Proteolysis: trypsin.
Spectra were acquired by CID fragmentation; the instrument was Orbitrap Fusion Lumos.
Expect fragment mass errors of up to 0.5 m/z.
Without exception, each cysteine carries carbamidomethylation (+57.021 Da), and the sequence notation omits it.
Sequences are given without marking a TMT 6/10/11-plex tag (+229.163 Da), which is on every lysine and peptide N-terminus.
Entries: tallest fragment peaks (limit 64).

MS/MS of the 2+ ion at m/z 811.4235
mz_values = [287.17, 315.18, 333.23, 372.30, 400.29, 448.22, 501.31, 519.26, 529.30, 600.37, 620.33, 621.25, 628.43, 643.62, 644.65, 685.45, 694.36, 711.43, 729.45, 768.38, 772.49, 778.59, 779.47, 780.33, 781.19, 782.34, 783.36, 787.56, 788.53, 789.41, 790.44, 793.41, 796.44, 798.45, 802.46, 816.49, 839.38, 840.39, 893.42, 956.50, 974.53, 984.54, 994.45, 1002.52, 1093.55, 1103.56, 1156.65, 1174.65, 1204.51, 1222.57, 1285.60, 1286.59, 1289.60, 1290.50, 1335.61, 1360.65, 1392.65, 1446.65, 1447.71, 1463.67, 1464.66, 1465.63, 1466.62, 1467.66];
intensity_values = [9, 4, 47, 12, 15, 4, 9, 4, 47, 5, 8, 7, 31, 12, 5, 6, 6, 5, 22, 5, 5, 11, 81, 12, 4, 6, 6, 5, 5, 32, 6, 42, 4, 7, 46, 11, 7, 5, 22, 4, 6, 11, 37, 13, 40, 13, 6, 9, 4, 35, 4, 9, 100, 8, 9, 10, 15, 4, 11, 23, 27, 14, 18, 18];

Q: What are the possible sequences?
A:
  GIEVTSWTADASR (high)

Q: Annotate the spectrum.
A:
y3: 333.23
y4: 448.22
y5: 519.26
y6: 620.33
y8: 893.42
y9: 994.45
y10: 1093.55
y11: 1222.57
y12: 1335.61
b1: 287.17
b2: 400.29
b3: 529.30
b4: 628.43
b5: 729.45
b6: 816.49
b7: 1002.52
b8: 1103.56
b9: 1174.65
b10: 1289.60
b11: 1360.65
b12: 1447.71
y3-H2O: 315.18
y7-NH3: 789.41
y11-H2O: 1204.51
b5-H2O: 711.43
b6-H2O: 798.45
b7-H2O: 984.54
b9-H2O: 1156.65
a2: 372.30
a3: 501.31
a4: 600.37
a7: 974.53
parent-H2O++: 802.46
y7-NH3 iso1: 790.44
b10 iso1: 1290.50